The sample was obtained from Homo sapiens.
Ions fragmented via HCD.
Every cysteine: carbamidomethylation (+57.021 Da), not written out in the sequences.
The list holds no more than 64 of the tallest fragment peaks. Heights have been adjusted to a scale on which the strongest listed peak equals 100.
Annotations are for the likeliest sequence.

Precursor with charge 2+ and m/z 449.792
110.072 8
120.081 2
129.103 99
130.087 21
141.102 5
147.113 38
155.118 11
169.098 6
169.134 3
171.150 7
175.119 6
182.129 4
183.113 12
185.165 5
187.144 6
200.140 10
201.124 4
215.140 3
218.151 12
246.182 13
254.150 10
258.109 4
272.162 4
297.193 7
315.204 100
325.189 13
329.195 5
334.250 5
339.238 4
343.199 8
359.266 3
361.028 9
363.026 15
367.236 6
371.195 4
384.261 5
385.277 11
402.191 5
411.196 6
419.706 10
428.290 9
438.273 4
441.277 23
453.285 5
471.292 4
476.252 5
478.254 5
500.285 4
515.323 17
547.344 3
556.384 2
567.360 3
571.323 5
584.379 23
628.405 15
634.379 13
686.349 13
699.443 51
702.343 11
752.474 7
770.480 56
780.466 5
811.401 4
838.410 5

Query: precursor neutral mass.
By the relation M = (m/z − 1.00728) × 2, M is 897.569 Da.

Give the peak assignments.
315.204 is y3, 129.103 is y1-18, 770.480 is y8, 699.443 is y7, 147.113 is y1, 584.379 is b6, 441.277 is parent-17^2, 130.087 is y1-17, 515.323 is y5, 628.405 is y6, 183.113 is b2-17, 218.151 is y2, 254.150 is b3-17, 200.140 is b2, 428.290 is y4, 343.199 is AALS internal, 752.474 is b8, 297.193 is y3-18, 367.236 is b4-17, 169.098 is PA internal, 453.285 is b5-18, 384.261 is b4, 141.102 is PA-28 internal, 272.162 is ALS internal, 471.292 is b5, 201.124 is y2-17, 182.129 is b2-18, 556.384 is a6

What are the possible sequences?
KAALSLPAK
How sure: 99%

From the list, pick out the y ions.
y1, y2, y3, y4, y5, y6, y7 and y8.